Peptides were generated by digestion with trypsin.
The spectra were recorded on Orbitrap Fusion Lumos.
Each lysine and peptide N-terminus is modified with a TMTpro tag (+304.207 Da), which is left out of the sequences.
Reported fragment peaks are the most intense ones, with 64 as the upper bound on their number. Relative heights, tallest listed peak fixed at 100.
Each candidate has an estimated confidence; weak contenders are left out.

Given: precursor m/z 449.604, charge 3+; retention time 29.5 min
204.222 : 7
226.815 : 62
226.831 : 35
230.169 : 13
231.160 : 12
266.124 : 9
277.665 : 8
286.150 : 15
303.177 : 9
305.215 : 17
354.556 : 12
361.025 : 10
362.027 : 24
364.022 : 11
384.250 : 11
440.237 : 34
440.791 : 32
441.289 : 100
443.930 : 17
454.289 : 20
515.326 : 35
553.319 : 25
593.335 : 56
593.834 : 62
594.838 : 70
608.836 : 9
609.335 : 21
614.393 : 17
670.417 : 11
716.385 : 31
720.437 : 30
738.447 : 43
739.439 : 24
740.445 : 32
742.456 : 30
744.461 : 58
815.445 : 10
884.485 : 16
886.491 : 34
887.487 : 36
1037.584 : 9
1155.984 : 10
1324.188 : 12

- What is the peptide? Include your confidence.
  {"RAVYLHQR": "high"}

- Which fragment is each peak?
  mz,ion
231.160,b1²⁺
286.150,y2-NH3
303.177,y2
305.215,whole tag
440.237,y3
443.930,p-NH3³⁺
454.289,b5²⁺
515.326,b2-NH3
553.319,y4
614.393,b3-NH3
716.385,y5
815.445,y6
886.491,y7
887.487,y7 13C

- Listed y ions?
  y2, y3, y4, y5, y6 and y7.